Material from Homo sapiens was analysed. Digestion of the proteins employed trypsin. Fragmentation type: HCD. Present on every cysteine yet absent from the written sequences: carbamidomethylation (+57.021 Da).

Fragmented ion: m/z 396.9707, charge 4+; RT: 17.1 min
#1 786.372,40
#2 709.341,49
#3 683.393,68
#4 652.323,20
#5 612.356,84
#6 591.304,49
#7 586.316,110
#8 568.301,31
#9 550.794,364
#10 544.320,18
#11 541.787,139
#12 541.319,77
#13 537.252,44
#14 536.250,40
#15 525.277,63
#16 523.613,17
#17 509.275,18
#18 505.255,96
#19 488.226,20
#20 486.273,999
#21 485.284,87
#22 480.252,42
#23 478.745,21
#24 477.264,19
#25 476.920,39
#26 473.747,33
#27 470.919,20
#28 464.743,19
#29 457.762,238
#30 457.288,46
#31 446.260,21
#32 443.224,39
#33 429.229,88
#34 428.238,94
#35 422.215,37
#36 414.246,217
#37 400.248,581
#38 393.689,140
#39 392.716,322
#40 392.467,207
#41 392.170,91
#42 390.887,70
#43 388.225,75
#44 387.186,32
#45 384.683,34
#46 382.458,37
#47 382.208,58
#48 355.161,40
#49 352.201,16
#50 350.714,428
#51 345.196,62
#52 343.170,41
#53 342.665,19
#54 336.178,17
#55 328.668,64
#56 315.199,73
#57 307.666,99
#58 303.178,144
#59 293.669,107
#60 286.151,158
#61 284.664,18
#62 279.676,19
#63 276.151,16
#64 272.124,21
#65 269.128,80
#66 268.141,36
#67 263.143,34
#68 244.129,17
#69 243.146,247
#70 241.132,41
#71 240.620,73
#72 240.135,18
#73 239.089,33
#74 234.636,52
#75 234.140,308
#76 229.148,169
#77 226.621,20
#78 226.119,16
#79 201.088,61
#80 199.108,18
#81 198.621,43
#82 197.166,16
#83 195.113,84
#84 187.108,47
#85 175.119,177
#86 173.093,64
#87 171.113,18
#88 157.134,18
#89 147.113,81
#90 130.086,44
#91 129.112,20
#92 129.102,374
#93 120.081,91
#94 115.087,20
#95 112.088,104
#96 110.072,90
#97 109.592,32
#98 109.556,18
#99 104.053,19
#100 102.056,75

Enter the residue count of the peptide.
Residues: 14.

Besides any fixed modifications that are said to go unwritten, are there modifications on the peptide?
Nope.

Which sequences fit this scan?
REKAEGDVAALNRR [99%]

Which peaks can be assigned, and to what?
- 102.056: Imm-E
- 112.088: Imm-R-NH3
- 129.112: a1
- 171.113: int VA
- 173.093: int AE-CO
- 175.119: y1
- 198.621: b3-H2O(2+)
- 201.088: int AE
- 234.140: b4-H2O(2+)
- 234.636: b4-NH3(2+)
- 243.146: b4(2+)
- 268.141: b2-H2O
- 269.128: b2-NH3
- 272.124: int GDV
- 279.676: y4(2+)
- 286.151: b2
- 307.666: b5(2+)
- 315.199: y5(2+)
- 336.178: b6(2+)
- 350.714: y6(2+)
- 384.683: b7-H2O(2+)
- 392.467: parent-H2O(4+)
- 392.716: parent-NH3(4+)
- 393.689: b7(2+)
- 400.248: y7(2+)
- 414.246: b3
- 428.238: y3-NH3
- 443.224: b8(2+)
- 457.288: a4
- 457.762: y8(2+)
- 470.919: b13(3+)
- 476.920: y13(3+)
- 477.264: y9-H2O(2+)
- 478.745: b9(2+)
- 485.284: b4
- 486.273: y9(2+)
- 505.255: b10-H2O(2+)
- 541.319: y4-NH3
- 541.787: y10-H2O(2+)
- 550.794: y10(2+)
- 586.316: y11(2+)
- 612.356: y5-NH3
- 683.393: y6-NH3
- 786.372: b7

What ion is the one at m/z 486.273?
Peak at m/z 486.273, assigned y9(2+): the last 9 residues (GDVAALNRR), charge 2+.